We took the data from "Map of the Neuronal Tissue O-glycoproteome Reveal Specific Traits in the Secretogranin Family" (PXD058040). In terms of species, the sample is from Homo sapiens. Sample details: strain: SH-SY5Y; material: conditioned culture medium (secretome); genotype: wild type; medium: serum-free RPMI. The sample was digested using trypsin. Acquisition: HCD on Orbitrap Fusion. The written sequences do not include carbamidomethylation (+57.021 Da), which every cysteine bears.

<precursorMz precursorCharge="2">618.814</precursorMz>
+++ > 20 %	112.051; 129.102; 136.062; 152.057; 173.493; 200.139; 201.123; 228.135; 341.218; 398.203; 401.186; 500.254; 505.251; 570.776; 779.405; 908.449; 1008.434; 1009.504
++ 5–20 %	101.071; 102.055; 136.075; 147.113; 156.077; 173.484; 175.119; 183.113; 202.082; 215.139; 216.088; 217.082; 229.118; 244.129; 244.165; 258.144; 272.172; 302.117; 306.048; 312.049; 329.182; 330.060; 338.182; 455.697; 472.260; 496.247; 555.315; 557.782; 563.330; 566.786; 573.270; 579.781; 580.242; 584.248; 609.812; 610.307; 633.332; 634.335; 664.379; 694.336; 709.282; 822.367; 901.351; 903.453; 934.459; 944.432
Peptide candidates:
  NLTEDTYKPR (confidence 0.99)
PTMs: none
Theoretical neutral mass: 1235.6146 Da
Protein: Galectin-3-binding protein (LGALS3BP, Q08380)
Location: 398-407
Precursor neutral mass: 1235.613 Da
Order not fixed by the main ion series: N1-L2, Y7-K8
Assigned peaks: {"imm. E": 102.055, "imm. Y": 136.075, "y1": 175.119, "a2": 200.139, "b2": 228.135, "y2": 272.172, "b3": 329.182, "y8-H2O++": 496.247, "y8++": 505.251, "y4": 563.330, "prec-H2O++": 609.812, "prec-NH3++": 610.307, "y5": 664.379, "y6": 779.405, "y7": 908.449, "y8": 1009.504}